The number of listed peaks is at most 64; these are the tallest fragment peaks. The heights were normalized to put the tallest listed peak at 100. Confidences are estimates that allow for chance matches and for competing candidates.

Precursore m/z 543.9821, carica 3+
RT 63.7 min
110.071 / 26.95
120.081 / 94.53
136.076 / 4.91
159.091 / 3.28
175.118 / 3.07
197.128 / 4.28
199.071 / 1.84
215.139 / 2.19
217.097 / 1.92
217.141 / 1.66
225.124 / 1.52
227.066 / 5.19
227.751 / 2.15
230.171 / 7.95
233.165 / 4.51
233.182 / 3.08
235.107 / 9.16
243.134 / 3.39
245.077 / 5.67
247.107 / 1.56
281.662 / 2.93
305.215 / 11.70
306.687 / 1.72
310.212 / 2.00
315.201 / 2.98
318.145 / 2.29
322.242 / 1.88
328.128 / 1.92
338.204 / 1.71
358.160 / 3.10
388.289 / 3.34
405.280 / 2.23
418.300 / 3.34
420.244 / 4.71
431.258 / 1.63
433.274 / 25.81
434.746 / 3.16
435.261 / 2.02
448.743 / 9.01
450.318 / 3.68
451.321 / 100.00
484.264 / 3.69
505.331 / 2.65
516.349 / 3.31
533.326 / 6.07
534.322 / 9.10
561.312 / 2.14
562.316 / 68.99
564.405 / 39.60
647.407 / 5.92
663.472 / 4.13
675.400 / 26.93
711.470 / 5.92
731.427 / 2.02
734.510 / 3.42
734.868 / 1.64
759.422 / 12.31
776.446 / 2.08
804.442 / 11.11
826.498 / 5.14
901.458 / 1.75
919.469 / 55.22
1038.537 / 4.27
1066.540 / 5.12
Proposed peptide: (tmtpro)-QELEDFIK(tmtpro) 0.99
Formula: C62[13C]14H122N12[15N]4O22; Theoretical neutral mass: 1628.9271 Da; Cleavages seen: 7 of 7; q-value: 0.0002; Order not shown by the fragments: none
Marked peaks: 120.08 [immonium F] | 215.14 [int(EL-CO)] | 225.12 [int(EL-H2O)] | 227.07 [int(ED-H2O)] | 243.13 [int(EL)] | 245.08 [int(ED)] | 305.22 [cleaved tag] | 358.16 [int(LED)] | 405.28 [a1] | 433.27 [b1] | 451.32 [y1] | 534.32 [a2] | 562.32 [b2] | 564.41 [y2] | 647.41 [a3] | 675.40 [b3] | 711.47 [y3] | 776.45 [a4] | 804.44 [b4] | 826.50 [y4] | 901.46 [b5-H2O] | 919.47 [b5] | 1038.54 [a6] | 1066.54 [b6]

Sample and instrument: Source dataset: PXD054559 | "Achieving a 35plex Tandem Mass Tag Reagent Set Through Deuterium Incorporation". The sample was taken from Homo sapiens. The study extends TMTpro isobaric tagging to a 35-plex set by adding deuterium-containing reporter variants, normalising non-deuterated and deuterated channels as separate sub-plexes joined by a bridge channel. The approach was applied to compare protein expression between human cell lines and to a cysteine chemoproteomics experiment for compounds binding Pin1 cysteine-113. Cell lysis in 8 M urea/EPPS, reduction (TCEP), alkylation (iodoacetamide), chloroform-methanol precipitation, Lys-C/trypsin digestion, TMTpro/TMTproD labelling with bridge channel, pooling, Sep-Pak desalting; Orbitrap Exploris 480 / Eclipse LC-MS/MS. The sample: material: cells. Proteolysis: trypsin. Fragmented by HCD.